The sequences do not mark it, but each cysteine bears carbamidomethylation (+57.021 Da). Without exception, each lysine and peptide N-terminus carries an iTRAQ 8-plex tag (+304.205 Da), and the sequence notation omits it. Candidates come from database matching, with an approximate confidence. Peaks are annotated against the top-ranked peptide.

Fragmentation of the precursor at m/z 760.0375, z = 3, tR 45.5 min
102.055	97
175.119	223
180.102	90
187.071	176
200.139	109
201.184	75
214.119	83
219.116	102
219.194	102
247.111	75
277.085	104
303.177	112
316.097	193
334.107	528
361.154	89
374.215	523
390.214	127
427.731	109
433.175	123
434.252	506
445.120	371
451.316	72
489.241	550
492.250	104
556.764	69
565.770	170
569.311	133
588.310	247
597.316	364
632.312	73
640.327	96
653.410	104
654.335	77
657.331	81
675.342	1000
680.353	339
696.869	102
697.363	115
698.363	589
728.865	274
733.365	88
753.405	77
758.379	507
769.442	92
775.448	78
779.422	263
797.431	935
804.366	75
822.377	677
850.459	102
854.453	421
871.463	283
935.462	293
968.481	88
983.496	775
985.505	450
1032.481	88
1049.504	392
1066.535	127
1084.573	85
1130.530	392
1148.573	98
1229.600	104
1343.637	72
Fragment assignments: Imm-E (102.055), y1 (175.119), internal-GE (187.071), internal-VN (214.119), internal-M(ox)V-CO (219.116), internal-M(ox)V (247.111), internal-EM(ox) (277.085), y2 (303.177), internal-GEM(ox)-H2O (316.097), internal-GEM(ox) (334.107), internal-M(ox)VN (361.154), y3 (374.215), internal-VGEM(ox) (433.175), b1 (434.252), y4 (489.241), y5 (588.310), b2 (597.316), y6-H2O (657.331), y6 (675.342), b3-H2O (680.353), b3 (698.363), y7-CH4SO (758.379), a4 (769.442), b4-H2O (779.422), b4 (797.431), y7-H2O (804.366), y7 (822.377), b5 (854.453), y8-CH4SO (871.463), y8 (935.462), b6 (983.496), y9-CH4SO (985.505), y9-NH3 (1032.481), y9 (1049.504), b7-CH4SO (1066.535), y10-CH4SO (1084.573), b7 (1130.530), y10 (1148.573), b8 (1229.600), b9 (1343.637)
Match: EYTVGEM(ox)VNLM(ox)SVDAQR
Assignment confidence: 0.99
Other possibilities: none in contention
Calculated mass: 2277.0924 Da; Precursor mass error: -0.8 ppm; Cleavages seen: 16 of 16; From protein: ATP-binding cassette sub-family C member 3 (Abcc3, O88563); Neutral mass: 2277.091 Da; Order not fixed by the main ion series: none

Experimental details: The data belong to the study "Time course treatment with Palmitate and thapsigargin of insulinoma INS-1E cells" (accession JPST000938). Sample: Rattus rattus. Sample conditions: material: INS-1E insulinoma cells; strain: INS-1E. For digestion, trypsin was used. The measurements used LTQ Orbitrap Velos as the mass spectrometer and HCD for fragmentation.